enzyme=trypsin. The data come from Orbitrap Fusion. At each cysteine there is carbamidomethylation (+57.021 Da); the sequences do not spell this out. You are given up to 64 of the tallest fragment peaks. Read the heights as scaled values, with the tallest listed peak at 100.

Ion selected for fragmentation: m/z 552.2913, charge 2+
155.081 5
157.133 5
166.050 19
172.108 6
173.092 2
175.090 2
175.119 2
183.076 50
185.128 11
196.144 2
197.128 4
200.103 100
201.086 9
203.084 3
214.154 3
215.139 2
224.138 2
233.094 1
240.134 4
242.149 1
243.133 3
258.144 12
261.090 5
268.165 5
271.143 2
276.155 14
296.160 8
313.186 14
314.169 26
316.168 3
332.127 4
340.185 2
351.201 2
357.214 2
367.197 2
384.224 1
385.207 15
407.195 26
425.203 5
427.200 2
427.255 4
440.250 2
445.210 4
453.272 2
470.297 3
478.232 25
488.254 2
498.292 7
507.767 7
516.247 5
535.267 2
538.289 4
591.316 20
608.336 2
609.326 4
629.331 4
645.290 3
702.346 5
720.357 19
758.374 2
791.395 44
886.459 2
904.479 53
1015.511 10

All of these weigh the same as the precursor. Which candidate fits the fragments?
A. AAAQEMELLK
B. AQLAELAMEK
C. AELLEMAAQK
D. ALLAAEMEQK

Candidate B, AQLAELAMEK. Looking at matched b and y ions, we get 0 for A, 11 for B, 4 for C and 1 for D.

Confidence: confident, 99%
Peak assignments:
  157.133 LA-CO internal
  172.108 a2
  173.092 AE-CO internal
  175.090 AM-CO internal
  183.076 b2-NH3
  185.128 LA internal
  200.103 b2
  201.086 AE internal
  203.084 AM internal
  214.154 QL-CO internal
  215.139 EL-CO internal
  233.094 ME-CO internal
  242.149 QL internal
  243.133 EL internal
  258.144 y2-H2O
  261.090 ME internal
  276.155 y2
  296.160 y5++
  313.186 b3
  314.169 LAE internal
  316.168 LAM internal
  332.127 AME internal
  367.197 b4-NH3
  384.224 b4
  385.207 AELA internal
  407.195 y3
  427.255 LAEL internal
  445.210 ELAM internal
  478.232 y4
  507.767 y9-H2O++
  591.316 y5
  608.336 b6-H2O
  609.326 b6-NH3
  702.346 y6-H2O
  720.357 y6
  791.395 y7
  904.479 y8
  1015.511 y9-NH3